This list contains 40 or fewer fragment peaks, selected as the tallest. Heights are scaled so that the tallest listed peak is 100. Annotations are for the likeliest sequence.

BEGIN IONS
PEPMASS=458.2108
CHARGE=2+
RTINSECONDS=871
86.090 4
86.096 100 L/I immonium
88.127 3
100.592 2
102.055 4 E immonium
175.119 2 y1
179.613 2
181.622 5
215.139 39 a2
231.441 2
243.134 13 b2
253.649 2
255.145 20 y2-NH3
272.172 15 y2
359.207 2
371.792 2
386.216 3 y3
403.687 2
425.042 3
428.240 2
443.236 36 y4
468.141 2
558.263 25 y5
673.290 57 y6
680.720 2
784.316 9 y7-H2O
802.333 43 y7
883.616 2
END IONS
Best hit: IEDDGNPR
Estimated probability: 0.99
Modified residues: none | Calculated mass: 914.4094 Da | Mass error: -2.5 ppm | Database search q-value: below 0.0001 | Protein match: Protein HHL1, chloroplastic (HHL1, Q8LDL0) | Stretches of unproven order: none

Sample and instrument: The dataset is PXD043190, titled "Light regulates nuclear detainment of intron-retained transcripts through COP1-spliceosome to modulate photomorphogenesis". Source organism: Arabidopsis thaliana. Experimental condition: genotype: DCS2 overexpression (YFP tag); treatment: immunoprecipitation bait DCS2 (YFP tag). Enzymatic digestion was performed using trypsin. Fragment spectra were generated by HCD and measured on Orbitrap Fusion.